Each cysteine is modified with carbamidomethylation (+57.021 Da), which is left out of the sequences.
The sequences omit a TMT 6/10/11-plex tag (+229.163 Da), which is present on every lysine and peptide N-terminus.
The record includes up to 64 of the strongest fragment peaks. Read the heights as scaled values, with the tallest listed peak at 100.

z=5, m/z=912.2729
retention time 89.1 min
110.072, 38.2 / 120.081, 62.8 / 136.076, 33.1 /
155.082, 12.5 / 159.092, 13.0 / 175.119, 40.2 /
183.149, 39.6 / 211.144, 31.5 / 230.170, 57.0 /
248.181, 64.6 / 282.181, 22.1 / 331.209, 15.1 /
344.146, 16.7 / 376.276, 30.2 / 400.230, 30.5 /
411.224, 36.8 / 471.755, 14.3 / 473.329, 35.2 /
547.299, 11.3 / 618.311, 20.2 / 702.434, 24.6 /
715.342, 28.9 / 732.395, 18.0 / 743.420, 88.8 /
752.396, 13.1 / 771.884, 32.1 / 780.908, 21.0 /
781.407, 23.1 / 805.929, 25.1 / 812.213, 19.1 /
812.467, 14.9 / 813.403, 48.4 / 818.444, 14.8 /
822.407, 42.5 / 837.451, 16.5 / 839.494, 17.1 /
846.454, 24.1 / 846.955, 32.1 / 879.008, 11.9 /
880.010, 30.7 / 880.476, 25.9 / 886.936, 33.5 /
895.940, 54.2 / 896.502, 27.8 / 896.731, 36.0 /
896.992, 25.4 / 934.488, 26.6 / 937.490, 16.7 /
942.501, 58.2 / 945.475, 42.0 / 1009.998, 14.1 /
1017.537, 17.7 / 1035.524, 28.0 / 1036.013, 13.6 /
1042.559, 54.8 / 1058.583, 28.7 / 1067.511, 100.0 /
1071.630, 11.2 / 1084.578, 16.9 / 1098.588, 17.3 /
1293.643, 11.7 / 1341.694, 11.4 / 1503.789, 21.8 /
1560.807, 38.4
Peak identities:
- 175.119: y1 +R
- 400.230: y3 +PQ
- 547.299: y4 +F
- 743.420: y6 +PV
- 880.476: y7 +H
- 1017.537: y8 +H
- 1293.643: y10 +FE
- 1503.789: y12 +PL
- 752.396: y12²⁺
- 1560.807: y13 +G
- 780.908: y13²⁺
- 837.451: y14²⁺ +I
- 937.490: y16²⁺ +AE
- 1042.559: y18²⁺ +PL
- 715.342: b11²⁺
- 771.884: b12²⁺ +I
- 822.407: b13²⁺ +T
- 895.940: b14²⁺ +F
- 945.475: b15²⁺ +V
- 1009.998: b16²⁺ +E
- 1067.511: b17²⁺ +D
- 846.454: b6-H2O
- 813.403: b13-H2O²⁺
- 886.936: b14-H2O²⁺
- 155.082: GP internal
- 183.149: PL-CO internal
- 211.144: PL internal
- 282.181: PLA internal
- 344.146: VED internal
- 411.224: PLAE internal
- 110.072: immonium H
- 120.081: immonium F
- 230.170: intact tag
- 781.407: y13²⁺+i
ID: VTTVSM(+15.99)GNPHCITFVEDVAAVPLAEIGPLFEHHPVFPQR
How sure: 0.99
Theoretical neutral mass: 4556.3188 Da | Bonds covered: 19 of 38 | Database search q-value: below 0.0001 | Organism: Synechococcus elongatus | Observed mass: 4556.328 Da | Residues whose order the peaks leave open: V1-C11, V18-V21, P22-L23, A24-E25, P28-L29, F30-E31, P34-V35, P37-Q38

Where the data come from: The biological material was derived from Synechococcus elongatus PCC 7942 = FACHB-805. Recorded for this sample: strain: PCC 7942; method: TMT labelling, nanoLC-MS/MS Q Exactive HF-X, HCD DDA; mixed conditions: uninduced, 2 h induced, 4 h induced degron system (3 replicates each). Proteins were cut into peptides with trypsin.